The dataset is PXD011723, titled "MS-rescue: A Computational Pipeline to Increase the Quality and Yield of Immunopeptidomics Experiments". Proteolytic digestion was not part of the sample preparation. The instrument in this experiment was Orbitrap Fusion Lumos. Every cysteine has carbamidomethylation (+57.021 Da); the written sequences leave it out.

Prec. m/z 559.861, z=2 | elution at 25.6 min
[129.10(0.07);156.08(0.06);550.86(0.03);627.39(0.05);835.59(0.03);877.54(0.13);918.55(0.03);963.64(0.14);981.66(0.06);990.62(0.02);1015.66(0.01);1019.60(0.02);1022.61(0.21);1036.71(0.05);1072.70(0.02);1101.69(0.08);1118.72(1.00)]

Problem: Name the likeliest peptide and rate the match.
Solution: KLPRKVLQH
Estimated confidence: 99%
Not ruled out: none

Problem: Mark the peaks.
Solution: y1 (156.08), y7 (877.54), y8 (990.62), b7 (835.59), b8 (963.64), p-H2O++ (550.86), p (1118.72)

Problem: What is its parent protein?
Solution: Sperm acrosome-associated protein 9 (SPACA9, Q96E40), residues 157 to 165.

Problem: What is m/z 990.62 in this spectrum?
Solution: m/z 990.62 is y8: the last 8 residues (LPRKVLQH), charge 1+.

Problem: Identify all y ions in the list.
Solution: y1, y7 and y8.